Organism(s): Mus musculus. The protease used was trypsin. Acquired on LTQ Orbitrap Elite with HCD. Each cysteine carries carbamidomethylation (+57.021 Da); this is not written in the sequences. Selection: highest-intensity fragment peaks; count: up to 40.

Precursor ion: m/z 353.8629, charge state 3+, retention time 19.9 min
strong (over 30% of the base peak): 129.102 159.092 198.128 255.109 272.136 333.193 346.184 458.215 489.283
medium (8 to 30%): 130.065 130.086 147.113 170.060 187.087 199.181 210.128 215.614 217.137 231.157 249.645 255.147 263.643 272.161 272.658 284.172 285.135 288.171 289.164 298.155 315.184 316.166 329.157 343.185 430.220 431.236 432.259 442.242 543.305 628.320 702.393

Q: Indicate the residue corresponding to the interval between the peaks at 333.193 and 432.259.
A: Observed difference: 99.066. Matching residue: valine (V). Residue mass: 99.068.

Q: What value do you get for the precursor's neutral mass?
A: Taking the proton mass 1.00728 off the m/z and then multiplying by 3 gives 1058.567 Da.

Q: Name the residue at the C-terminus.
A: K, lysine.

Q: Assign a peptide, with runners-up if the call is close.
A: DRWLGVWK (confidence 99%)

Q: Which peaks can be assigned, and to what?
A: 129.102 = y1-H2O; 130.086 = y1-NH3; 147.113 = y1; 159.092 = W immonium; 255.109 = b2-NH3; 272.136 = b2; 315.184 = y2-H2O; 316.166 = y2-NH3; 333.193 = y2; 430.220 = a3; 432.259 = y3; 458.215 = b3; 489.283 = y4; 628.320 = b5

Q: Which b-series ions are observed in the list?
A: b2, b3 and b5.

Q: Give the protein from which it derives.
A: Testicular spindle-associated protein SHCBP1L (Shcbp1l, Q3TTP0), residues 141 to 148.

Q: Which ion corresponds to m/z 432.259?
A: Peak m/z 432.259 -> y3: the last 3 residues (VWK), charge 1+.